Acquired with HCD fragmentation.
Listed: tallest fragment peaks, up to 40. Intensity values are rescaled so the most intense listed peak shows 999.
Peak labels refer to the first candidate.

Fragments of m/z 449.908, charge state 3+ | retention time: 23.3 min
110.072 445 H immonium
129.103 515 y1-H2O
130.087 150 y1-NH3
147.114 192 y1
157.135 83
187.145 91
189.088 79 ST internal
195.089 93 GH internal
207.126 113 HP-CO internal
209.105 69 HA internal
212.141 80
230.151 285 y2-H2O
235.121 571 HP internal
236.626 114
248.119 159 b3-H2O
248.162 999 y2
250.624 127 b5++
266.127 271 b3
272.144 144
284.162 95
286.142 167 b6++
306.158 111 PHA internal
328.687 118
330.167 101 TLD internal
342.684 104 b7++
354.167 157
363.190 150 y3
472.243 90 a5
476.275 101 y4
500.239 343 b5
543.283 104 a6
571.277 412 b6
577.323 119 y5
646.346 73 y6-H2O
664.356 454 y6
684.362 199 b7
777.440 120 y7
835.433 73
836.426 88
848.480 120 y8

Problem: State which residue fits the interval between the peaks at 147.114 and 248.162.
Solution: That is a gap of 101.048, so it matches threonine (T) (residue mass 101.048).

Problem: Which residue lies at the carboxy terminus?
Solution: That is lysine (K).

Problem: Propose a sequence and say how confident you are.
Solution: AGHPHALSTLDTK
Assignment confidence: secure

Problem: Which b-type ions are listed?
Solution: b3, b5, b6 and b7.

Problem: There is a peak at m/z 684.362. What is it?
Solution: m/z 684.362 is assigned as b7, that is, the first 7 residues (AGHPHAL), charge 1+.